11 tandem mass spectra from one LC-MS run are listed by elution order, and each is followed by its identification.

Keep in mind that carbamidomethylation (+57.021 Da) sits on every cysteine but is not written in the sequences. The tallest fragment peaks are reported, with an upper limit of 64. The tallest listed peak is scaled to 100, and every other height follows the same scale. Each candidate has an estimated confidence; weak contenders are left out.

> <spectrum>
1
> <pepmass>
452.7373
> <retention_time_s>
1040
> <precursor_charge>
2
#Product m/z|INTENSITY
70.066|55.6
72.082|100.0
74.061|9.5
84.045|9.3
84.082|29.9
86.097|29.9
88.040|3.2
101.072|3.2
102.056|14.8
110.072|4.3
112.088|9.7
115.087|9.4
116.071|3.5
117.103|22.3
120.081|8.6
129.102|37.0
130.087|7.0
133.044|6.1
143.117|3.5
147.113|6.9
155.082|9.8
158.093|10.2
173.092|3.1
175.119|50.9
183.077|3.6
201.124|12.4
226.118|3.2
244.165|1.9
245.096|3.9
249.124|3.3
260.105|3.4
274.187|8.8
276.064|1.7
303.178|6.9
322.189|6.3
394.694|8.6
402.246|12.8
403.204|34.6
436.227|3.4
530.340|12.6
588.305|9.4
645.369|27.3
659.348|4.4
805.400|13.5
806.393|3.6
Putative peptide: VCDKVQR
Certainty: almost certain, 99%
Next best: none
Error: +0.5 ppm; Organism: Leishmania mexicana; Order not fixed by the main ion series: none
Marked peaks: 175.119 y1, 303.178 y2, 402.246 y3, 530.340 y4, 645.369 y5, 805.400 y6, 403.204 y6++, 260.105 b2, 158.093 y1-NH3, 394.694 y6-NH3++, 276.064 int. CD, 72.082 imm V, 84.045 imm Q-NH3, 84.082 imm K-NH3, 88.040 imm D, 101.072 imm Q, 112.088 imm R-NH3, 133.044 imm C(cam)

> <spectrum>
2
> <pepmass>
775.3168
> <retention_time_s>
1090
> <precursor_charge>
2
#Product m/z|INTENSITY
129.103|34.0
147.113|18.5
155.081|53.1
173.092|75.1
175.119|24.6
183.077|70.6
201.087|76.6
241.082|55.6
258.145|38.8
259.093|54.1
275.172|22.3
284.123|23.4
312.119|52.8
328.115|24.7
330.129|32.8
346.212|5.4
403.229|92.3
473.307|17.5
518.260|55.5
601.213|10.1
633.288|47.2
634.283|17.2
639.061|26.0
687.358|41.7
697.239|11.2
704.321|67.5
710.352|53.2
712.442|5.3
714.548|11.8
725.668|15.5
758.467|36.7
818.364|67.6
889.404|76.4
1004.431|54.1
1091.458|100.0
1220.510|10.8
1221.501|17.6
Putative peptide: EAEESDANADDGAQK
Certainty: almost certain, 99%
Next best: none
Error: +0.9 ppm; Organism: Leishmania mexicana; Order not fixed by the main ion series: E1-A2
Marked peaks: 147.113 y1, 275.172 y2, 346.212 y3, 403.229 y4, 518.260 y5, 633.288 y6, 704.321 y7, 818.364 y8, 889.404 y9, 1004.431 y10, 1091.458 y11, 1220.510 y12, 201.087 b2, 330.129 b3, 129.103 y1-H2O, 258.145 y2-NH3, 183.077 b2-H2O, 312.119 b3-H2O, 173.092 a2, 241.082 int. EE-H2O, 259.093 int. EE

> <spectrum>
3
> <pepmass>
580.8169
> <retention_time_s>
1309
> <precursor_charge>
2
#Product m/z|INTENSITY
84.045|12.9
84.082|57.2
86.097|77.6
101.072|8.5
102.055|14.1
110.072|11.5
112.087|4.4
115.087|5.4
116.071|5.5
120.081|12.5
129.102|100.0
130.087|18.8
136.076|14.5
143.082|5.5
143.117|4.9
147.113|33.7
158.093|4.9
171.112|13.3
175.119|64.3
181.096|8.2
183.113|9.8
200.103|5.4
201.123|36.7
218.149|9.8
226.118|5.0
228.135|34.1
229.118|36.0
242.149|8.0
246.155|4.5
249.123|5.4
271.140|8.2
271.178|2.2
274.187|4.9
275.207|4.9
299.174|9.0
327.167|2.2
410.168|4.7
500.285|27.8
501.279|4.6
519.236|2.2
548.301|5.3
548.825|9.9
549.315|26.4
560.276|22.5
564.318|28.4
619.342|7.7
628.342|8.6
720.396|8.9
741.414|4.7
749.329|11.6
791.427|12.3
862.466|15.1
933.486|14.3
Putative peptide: GAVAAATASSGVAK
Certainty: almost certain, 99%
Next best: none
Error: -0.4 ppm; Organism: Leishmania mexicana; Order not fixed by the main ion series: G1-V3, S9-V12
Marked peaks: 147.113 y1, 218.149 y2, 548.301 y6, 619.342 y7, 720.396 y8, 791.427 y9, 862.466 y10, 933.486 y11, 228.135 b3, 299.174 b4, 129.102 y1-H2O, 130.087 y1-NH3, 201.123 y2-NH3, 101.072 a2, 271.178 a4, 242.149 int. AVA, 84.082 imm K-NH3

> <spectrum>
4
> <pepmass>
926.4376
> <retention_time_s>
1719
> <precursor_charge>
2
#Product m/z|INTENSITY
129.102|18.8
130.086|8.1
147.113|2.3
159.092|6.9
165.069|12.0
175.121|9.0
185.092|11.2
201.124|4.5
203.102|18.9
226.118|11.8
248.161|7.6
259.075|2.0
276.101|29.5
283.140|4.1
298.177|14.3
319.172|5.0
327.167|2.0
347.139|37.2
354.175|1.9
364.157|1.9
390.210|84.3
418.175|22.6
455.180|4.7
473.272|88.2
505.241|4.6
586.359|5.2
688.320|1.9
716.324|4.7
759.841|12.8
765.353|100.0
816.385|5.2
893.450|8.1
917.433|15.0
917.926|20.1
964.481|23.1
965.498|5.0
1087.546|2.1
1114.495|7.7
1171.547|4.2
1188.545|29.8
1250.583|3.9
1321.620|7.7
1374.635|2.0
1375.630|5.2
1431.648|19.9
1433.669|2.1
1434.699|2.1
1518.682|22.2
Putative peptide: M[+15.9949]QAAIAYEQEDIPQTK
Certainty: highly likely, 90%
Next best: none
Error: -6.1 ppm; Organism: Leishmania mexicana; Order not fixed by the main ion series: M1-Q2, E8-D11, P13-Q14
Marked peaks: 147.113 y1, 248.161 y2, 473.272 y4, 586.359 y5, 1087.546 y9, 1250.583 y10, 1321.620 y11, 1434.699 y12, 276.101 b2, 347.139 b3, 418.175 b4, 765.353 b7, 129.102 y1-H2O, 130.086 y1-NH3, 259.075 b2-NH3, 283.140 b3-CH4SO, 354.175 b4-CH4SO, 917.433 p-H2O++, 917.926 p-NH3++, 226.118 int. PQ, 327.167 int. PQT

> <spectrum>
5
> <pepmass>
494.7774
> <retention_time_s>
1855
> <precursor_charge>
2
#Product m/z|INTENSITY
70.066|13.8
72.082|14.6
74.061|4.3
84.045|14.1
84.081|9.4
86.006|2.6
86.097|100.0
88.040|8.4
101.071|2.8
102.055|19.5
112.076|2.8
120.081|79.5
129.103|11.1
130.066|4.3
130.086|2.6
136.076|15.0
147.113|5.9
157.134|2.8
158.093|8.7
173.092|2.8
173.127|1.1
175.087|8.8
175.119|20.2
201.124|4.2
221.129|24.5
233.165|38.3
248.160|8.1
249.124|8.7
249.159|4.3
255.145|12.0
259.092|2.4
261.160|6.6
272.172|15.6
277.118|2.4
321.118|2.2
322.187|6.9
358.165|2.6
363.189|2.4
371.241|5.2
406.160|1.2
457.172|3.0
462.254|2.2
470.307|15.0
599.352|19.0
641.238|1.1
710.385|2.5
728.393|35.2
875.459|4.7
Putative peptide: LFEEVVPR
Certainty: almost certain, 99%
Next best: none
Error: +1.3 ppm; Organism: Leishmania mexicana; Order not fixed by the main ion series: none
Marked peaks: 175.119 y1, 272.172 y2, 371.241 y3, 470.307 y4, 599.352 y5, 728.393 y6, 875.459 y7, 261.160 b2, 158.093 y1-NH3, 255.145 y2-NH3, 710.385 y6-H2O, 233.165 a2, 249.124 int. FE-CO, 259.092 int. EE, 277.118 int. FE, 406.160 int. FEE, 70.066 imm P, 72.082 imm V, 84.045 imm E-H2O, 86.097 imm L/I, 102.055 imm E, 120.081 imm F

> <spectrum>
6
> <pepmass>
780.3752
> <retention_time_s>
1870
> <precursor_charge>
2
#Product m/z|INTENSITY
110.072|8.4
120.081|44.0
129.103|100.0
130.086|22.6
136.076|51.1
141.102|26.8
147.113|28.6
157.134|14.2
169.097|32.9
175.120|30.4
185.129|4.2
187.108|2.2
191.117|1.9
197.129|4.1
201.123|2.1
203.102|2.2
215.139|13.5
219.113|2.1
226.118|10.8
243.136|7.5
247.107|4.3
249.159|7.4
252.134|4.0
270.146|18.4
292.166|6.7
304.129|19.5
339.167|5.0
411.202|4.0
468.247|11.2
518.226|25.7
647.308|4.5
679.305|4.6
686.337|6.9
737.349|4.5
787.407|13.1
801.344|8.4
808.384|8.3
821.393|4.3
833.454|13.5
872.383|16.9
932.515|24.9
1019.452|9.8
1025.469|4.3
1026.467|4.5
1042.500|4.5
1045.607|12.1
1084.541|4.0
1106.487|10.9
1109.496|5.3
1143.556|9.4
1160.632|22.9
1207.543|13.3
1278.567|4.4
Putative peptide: ALPATSFADAM[+15.9949]SAYK
Certainty: almost certain, 99%
Next best: none
Error: +1.3 ppm; Organism: Leishmania mexicana; Order not fixed by the main ion series: A1-L2, D9-M11, S12-Y14
Marked peaks: 147.113 y1, 468.247 y4, 801.344 y7, 872.383 y8, 1019.452 y9, 1106.487 y10, 1207.543 y11, 1278.567 y12, 185.129 b2, 129.103 y1-H2O, 130.086 y1-NH3, 292.166 y2-H2O, 737.349 y7-CH4SO, 808.384 y8-CH4SO, 679.305 y13-H2O++, 157.134 a2, 252.134 int. PAT-H2O, 270.146 int. PAT, 120.081 imm F, 136.076 imm Y

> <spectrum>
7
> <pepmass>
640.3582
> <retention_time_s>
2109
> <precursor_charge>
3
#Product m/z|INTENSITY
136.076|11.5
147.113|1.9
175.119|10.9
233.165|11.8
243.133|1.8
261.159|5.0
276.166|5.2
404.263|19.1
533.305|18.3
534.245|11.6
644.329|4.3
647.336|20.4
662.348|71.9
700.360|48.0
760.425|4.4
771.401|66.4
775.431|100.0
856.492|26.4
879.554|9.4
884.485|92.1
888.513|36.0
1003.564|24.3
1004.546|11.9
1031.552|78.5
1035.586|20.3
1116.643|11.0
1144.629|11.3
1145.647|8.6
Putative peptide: VLRSEDALFILEETRK
Certainty: almost certain, 99%
Next best: none
Error: +0.2 ppm; Order not fixed by the main ion series: V1-D6, T14-R15
Marked peaks: 147.113 y1, 404.263 y3, 533.305 y4, 662.348 y5, 775.431 y6, 888.513 y7, 1035.586 y8, 700.360 b6, 771.401 b7, 884.485 b8, 1031.552 b9, 1144.629 b10, 856.492 a8, 1003.564 a9, 1116.643 a10, 233.165 int. LF-CO, 243.133 int. LE, 261.159 int. LF

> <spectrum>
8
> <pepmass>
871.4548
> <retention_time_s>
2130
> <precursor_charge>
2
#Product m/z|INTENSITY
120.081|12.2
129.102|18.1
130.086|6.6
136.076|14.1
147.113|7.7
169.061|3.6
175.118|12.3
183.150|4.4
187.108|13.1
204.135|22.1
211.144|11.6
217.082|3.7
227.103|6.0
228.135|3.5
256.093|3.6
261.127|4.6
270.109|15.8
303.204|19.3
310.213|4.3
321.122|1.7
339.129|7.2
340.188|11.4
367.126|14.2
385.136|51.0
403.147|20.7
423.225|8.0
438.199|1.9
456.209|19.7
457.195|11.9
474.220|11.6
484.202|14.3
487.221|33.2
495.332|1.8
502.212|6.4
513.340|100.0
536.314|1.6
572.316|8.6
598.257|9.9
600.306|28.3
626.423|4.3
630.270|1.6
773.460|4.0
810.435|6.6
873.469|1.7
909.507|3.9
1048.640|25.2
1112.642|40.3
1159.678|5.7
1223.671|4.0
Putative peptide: EGTDVQPEIM[+15.9949]IPLVGK
Certainty: almost certain, 99%
Next best: none
Error: -1.0 ppm; Organism: Leishmania mexicana; Order not fixed by the main ion series: E1-D4, P7-I9, P12-L13
Marked peaks: 147.113 y1, 204.135 y2, 303.204 y3, 513.340 y5, 626.423 y6, 773.460 y7, 1112.642 y10, 403.147 b4, 502.212 b5, 630.270 b6, 129.102 y1-H2O, 130.086 y1-NH3, 187.108 y2-NH3, 1048.640 y10-CH4SO, 1223.671 y11-NH3, 169.061 b2-H2O, 270.109 b3-H2O, 385.136 b4-H2O, 484.202 b5-H2O, 474.220 a5, 183.150 int. IP-CO, 211.144 int. IP, 217.082 int. TD, 227.103 int. PE, 228.135 int. VQ, 261.127 int. IM[+15.9949], 310.213 int. PLV, 340.188 int. PEI, 487.221 int. PEIM[+15.9949], 600.306 int. PEIM[+15.9949]I

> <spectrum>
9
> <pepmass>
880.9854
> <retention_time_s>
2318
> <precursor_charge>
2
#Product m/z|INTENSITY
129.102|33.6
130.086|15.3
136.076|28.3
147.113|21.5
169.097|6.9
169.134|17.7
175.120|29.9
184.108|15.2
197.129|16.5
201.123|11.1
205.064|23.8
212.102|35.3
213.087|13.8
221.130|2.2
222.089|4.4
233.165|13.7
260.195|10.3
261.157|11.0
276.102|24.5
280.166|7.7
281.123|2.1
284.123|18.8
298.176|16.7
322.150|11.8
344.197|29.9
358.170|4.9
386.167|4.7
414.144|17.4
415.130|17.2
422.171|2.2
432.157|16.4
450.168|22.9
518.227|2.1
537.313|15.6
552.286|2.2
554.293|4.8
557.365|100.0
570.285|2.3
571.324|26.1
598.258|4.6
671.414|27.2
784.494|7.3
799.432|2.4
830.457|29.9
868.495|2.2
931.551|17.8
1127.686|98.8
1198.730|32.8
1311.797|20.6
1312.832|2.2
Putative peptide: SSM[+15.9949]GALAPVFLNPSILK
Certainty: almost certain, 99%
Next best: none
Error: +1.1 ppm; Organism: Leishmania mexicana; Order not fixed by the main ion series: S1-A5, P8-V9, P13-I15
Marked peaks: 147.113 y1, 260.195 y2, 557.365 y5, 671.414 y6, 784.494 y7, 931.551 y8, 1127.686 y10, 1198.730 y11, 1311.797 y12, 450.168 b5, 129.102 y1-H2O, 130.086 y1-NH3, 386.167 b5-CH4SO, 432.157 b5-H2O, 570.285 b7-CH4SO, 422.171 a5, 169.097 int. AP, 169.134 int. PV-CO, 184.108 int. NP-CO, 197.129 int. PV, 201.123 int. SI, 205.064 int. M[+15.9949]G, 212.102 int. NP, 276.102 int. M[+15.9949]GA, 280.166 int. PSI-H2O, 298.176 int. PSI, 344.197 int. PVF, 571.324 int. PVFLN

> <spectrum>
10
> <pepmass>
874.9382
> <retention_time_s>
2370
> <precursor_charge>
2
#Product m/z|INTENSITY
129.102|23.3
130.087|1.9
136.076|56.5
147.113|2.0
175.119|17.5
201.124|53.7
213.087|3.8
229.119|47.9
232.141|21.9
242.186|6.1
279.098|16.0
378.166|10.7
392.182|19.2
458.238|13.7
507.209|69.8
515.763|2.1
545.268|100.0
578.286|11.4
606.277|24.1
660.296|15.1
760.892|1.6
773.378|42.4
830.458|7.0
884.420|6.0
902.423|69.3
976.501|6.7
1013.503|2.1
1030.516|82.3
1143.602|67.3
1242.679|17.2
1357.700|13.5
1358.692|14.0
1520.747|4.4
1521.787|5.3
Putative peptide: DLYDVIKELDSPEGR
Certainty: almost certain, 99%
Next best: none
Error: -0.6 ppm; Organism: Leishmania mexicana; Order not fixed by the main ion series: D1-L2, P12-E13
Marked peaks: 175.119 y1, 232.141 y2, 458.238 y4, 545.268 y5, 660.296 y6, 773.378 y7, 902.423 y8, 1030.516 y9, 515.763 y9++, 1143.602 y10, 1242.679 y11, 1357.700 y12, 1520.747 y13, 760.892 y13++, 229.119 b2, 392.182 b3, 507.209 b4, 606.277 b5, 976.501 b8, 884.420 y8-H2O, 201.124 a2, 578.286 a5, 242.186 int. IK, 279.098 int. YD, 378.166 int. YDV, 136.076 imm Y, 1358.692 y12 iso1

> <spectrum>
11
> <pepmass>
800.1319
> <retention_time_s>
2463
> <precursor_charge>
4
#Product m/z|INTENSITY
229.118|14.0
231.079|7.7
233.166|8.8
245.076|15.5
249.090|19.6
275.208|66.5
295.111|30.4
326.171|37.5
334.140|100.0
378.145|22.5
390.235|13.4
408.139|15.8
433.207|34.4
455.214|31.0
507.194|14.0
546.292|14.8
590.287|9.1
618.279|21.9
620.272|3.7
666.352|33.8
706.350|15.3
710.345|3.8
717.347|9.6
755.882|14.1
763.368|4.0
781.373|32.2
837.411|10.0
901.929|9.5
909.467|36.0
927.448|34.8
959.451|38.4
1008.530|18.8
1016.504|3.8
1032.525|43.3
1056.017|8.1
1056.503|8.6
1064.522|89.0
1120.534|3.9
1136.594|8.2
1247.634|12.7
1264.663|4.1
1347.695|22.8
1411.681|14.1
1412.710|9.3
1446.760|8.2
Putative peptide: GFEVLFM[+15.9949]TEPIDEYVM[+15.9949]QQVKDFEDKK
Certainty: almost certain, 99%
Next best: none
Error: +0.0 ppm; Organism: Leishmania mexicana; Order not fixed by the main ion series: G1-E3, F6-E9, P10-I11, F22-E23
Marked peaks: 275.208 y2, 390.235 y3, 666.352 y5, 781.373 y6, 909.467 y7, 1008.530 y8, 1136.594 y9, 1264.663 y10, 1411.681 y11, 706.350 y11++, 755.882 y12++, 837.411 y13++, 901.929 y14++, 959.451 y15++, 1064.522 y17++, 334.140 b3, 433.207 b4, 546.292 b5, 763.368 y6-H2O, 1247.634 y10-NH3, 1347.695 y11-CH4SO, 1446.760 y12-CH4SO, 927.448 y15-CH4SO++, 1056.017 y17-NH3++, 1120.534 y18-NH3++, 229.118 int. EV, 231.079 int. M[+15.9949]T-H2O, 245.076 int. DE, 249.090 int. M[+15.9949]T, 295.111 int. FM[+15.9949], 326.171 int. PID, 408.139 int. DEY, 455.214 int. EPID, 618.279 int. PIDEY, 717.347 int. PIDEYV

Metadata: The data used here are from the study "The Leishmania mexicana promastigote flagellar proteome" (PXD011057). organism=Leishmania mexicana MHOM/GT/2001/U1103. The sample: run type: fraction series; time: promastigote stage; material: deflagellated cell bodies; extract: detergent-soluble (1% octylglucoside supernatant); fraction: gel slice 3. Digestion was done with trypsin. Instrument: Q Exactive.